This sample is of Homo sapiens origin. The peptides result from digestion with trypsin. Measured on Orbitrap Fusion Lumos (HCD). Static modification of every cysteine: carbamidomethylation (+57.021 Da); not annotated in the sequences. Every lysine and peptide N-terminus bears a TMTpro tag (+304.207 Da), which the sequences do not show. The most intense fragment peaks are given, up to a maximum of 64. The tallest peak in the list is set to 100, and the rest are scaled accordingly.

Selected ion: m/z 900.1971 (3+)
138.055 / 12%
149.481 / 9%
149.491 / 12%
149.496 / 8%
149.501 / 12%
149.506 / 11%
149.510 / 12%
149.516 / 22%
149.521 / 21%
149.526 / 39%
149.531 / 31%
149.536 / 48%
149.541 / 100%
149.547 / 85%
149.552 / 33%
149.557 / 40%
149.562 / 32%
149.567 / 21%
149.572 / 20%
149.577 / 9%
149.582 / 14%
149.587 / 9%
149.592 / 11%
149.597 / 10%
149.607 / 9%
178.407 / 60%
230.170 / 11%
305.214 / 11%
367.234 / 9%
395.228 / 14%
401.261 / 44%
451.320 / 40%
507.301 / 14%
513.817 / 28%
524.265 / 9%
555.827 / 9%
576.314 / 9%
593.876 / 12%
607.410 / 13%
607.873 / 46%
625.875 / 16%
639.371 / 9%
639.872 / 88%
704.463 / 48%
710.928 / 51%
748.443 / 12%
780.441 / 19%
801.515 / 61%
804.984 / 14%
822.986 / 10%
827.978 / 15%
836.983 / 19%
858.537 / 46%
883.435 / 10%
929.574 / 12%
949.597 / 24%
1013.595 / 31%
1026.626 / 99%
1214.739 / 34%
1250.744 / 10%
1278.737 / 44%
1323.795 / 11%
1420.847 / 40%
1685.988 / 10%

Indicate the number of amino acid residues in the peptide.
It contains 18 residues.

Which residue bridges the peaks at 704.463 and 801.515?
That is a gap of 97.052, so it matches proline (P) (residue mass 97.053).

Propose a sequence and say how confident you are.
M(ox)EKPPAPPSLPAGPPGVK
How sure: 0.99

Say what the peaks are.
y8	1026.626
b6^2	639.872
y5	801.515
y12^2	710.928
y4	704.463
y6	858.537
y5^2	401.261
b6	1278.737
y12	1420.847
y1	451.320
b6-64	1214.739
b3	1013.595
y8^2	513.817
b3-64	949.597
b10^2	836.983
b9^2	780.441
b10-18^2	827.978
internal-PPSL	395.228
b3^2	507.301
y3	607.410
y7	929.574
tag ion	305.214
y11	1323.795
a6	1250.744
y15	1685.988
b4^2	555.827

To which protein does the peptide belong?
Splicing factor 3A subunit 2 (SF3A2, Q15428), residues 214 to 231.

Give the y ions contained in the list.
y1, y3, y4, y5, y6, y7, y8, y11, y12 and y15.

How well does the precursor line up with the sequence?
The computed m/z is 900.1976; the error is therefore -0.5 ppm.

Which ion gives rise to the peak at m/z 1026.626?
The peak at m/z 1026.626 is assigned to y8, which represents the last 8 residues (PAGPPGVK), charge 1+.